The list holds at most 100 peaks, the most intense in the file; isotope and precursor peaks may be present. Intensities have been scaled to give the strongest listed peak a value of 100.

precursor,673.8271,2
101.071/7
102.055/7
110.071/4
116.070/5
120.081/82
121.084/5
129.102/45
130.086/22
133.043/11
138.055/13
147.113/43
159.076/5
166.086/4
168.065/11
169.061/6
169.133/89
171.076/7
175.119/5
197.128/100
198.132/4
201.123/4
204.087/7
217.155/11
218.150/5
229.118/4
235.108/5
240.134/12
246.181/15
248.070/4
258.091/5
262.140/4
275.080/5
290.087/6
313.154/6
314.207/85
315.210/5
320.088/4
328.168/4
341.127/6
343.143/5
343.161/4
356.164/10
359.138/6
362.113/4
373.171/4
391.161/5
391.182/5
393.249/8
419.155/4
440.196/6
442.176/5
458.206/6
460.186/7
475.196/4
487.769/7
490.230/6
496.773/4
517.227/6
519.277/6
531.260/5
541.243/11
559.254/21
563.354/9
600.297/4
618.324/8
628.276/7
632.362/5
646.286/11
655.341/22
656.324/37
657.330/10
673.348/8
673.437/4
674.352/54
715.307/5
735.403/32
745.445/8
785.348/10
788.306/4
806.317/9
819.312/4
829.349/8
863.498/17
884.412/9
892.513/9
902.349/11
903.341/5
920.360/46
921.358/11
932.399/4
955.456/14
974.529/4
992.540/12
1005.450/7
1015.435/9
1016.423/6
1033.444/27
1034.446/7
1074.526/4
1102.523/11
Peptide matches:
- TPC(cam)TVSC(cam)NIPVV, probability 99%
Chemical formula: C56H95N15O19S2 | Error: +2.0 ppm | Matched intensity: 27% | Backbone bonds with an ion: 8 of 11 | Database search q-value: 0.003 | Protein match: Fibrinogen beta chain (Fgb, Q8K0E8) | Protein positions: 215-226 | Organism: Mus musculus | Termini: one end was not made by the enzyme
Annotation:
314.21 y3
920.36 b8
1033.44 b9
559.25 b5
217.16 y2
541.24 b5-H2O
921.36 b8 13C
133.04 imm. C(cam)
902.35 b8-H2O
646.29 b6
1015.44 b9-H2O
806.32 b7
1034.45 b9 13C
1005.45 a9
460.19 b4
628.28 b6-H2O
458.21 int PC(cam)TV
341.13 b3-H2O
1016.42 b9-NH3
359.14 b3
903.34 b8-NH3
531.26 a5
315.21 y3 13C
442.18 b4-H2O
475.20 int SC(cam)NI
788.31 b7-H2O
362.11 int SC(cam)N

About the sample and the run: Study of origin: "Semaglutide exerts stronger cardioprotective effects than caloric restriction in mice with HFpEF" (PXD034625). Taxonomy: Mus musculus. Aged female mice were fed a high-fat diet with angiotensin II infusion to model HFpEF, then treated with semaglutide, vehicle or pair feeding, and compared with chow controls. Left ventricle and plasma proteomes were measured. Recorded for this sample: material: blood plasma. The sample was digested using trypsin. Fragmentation type: HCD.